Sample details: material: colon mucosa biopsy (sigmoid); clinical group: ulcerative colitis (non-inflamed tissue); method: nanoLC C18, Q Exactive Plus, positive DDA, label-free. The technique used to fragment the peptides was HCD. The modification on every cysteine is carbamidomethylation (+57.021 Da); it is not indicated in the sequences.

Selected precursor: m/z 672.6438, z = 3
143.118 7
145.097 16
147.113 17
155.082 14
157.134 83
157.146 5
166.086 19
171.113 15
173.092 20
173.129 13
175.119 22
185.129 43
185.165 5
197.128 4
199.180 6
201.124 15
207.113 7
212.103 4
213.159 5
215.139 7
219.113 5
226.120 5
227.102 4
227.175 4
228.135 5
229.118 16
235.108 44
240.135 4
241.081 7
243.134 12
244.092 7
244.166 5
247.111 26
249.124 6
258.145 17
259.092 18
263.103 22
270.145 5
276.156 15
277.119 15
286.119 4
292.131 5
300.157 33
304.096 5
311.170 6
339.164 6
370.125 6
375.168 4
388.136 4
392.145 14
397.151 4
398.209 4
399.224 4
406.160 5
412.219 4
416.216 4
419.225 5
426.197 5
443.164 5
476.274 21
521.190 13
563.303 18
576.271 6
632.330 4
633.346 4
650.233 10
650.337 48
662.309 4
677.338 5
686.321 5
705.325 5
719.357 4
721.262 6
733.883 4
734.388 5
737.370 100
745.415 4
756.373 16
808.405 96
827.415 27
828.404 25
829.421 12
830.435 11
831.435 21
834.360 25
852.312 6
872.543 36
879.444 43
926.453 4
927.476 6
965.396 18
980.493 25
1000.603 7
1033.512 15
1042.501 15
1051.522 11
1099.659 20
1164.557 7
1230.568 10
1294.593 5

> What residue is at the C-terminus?
That is lysine (K).

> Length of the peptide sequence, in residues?
Residues: 19.

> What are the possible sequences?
{"ALDFEQ(+0.98)EMATAASSSSLEK": 0.99}

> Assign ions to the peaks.
145.097 is internal AT-CO | 147.113 is y1 | 155.082 is internal AT-H2O | 157.134 is a2 | 173.092 is internal AT | 173.129 is internal SL-CO | 185.129 is b2 | 201.124 is internal SL | 215.139 is internal LE-CO | 229.118 is internal LD | 235.108 is internal DF-CO | 241.081 is internal EQ(+0.98)-H2O | 243.134 is internal LE | 249.124 is internal FE-CO | 258.145 is y2-H2O | 259.092 is internal EQ(+0.98) | 263.103 is internal DF | 276.156 is y2 | 277.119 is internal FE | 300.157 is b3 | 370.125 is internal EQ(+0.98)E-H2O | 375.168 is internal MATA | 388.136 is internal EQ(+0.98)E | 392.145 is internal DFE | 406.160 is internal FEQ(+0.98) | 476.274 is y4 | 521.190 is internal DFEQ(+0.98) | 563.303 is y5 | 576.271 is b5 | 632.330 is y6-H2O | 650.337 is y6 | 719.357 is y7-H2O | 737.370 is y7 | 808.405 is y8 | 834.360 is b7 | 879.444 is y9 | 965.396 is b8 | 980.493 is y10 | 1033.512 is y11-H2O | 1051.522 is y11 | 1164.557 is y12-H2O | 1294.593 is y13-NH3